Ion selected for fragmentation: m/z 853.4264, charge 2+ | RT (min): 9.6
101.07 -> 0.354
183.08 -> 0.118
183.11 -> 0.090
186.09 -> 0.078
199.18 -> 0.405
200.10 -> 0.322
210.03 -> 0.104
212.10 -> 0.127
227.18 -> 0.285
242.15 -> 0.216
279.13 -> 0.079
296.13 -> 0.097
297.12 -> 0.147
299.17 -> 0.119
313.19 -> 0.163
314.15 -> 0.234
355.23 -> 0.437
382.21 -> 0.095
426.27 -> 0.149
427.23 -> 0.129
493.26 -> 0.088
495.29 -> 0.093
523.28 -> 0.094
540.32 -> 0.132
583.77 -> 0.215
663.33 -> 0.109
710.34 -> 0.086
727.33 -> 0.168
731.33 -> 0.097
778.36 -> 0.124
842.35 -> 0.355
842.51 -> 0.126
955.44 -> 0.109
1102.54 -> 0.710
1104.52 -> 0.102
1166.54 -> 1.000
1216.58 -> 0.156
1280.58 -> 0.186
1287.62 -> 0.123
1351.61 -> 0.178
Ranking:
  ILQANPNIDSM(+15.99)STGTK: 0.99
Modified residues: oxidation on M11
Monoisotopic mass: 1704.8353 Da
Mass error: +1.8 ppm
Matched intensity: 84%
Bond coverage: 8 of 15
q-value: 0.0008
Residues whose order the peaks leave open: P6-N7, S10-M11, S12-K16
Fragment annotation: Q immonium = 101.07; int AN = 186.09; a2+ = 199.18; int QA = 200.10; int NP = 212.10; b2+ = 227.18; int LQ = 242.15; int LQA = 313.19; int QAN = 314.15; b3+ = 355.23; b4+ = 426.27; int LQAN = 427.23; y5+ = 493.26; b5-NH3+ = 523.28; b5+ = 540.32; y11++ = 583.77; y7-CH4SO+ = 663.33; y7+ = 727.33; y14-H2O++ = 731.33; y8-CH4SO+ = 778.36; y8+ = 842.35; y9+ = 955.44; y11-CH4SO+ = 1102.54; y11+ = 1166.54; y12-CH4SO+ = 1216.58; y12+ = 1280.58; y13-CH4SO+ = 1287.62; y13+ = 1351.61

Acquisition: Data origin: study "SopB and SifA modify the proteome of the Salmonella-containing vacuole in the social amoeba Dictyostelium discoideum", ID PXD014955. Species listed for the study: Dictyostelium discoideum and Salmonella enterica subsp. enterica serovar Typhimurium str. 14028S. Sample conditions: fraction: gel slice 5. Protein cleavage by trypsin. Acquired on Q Exactive with HCD.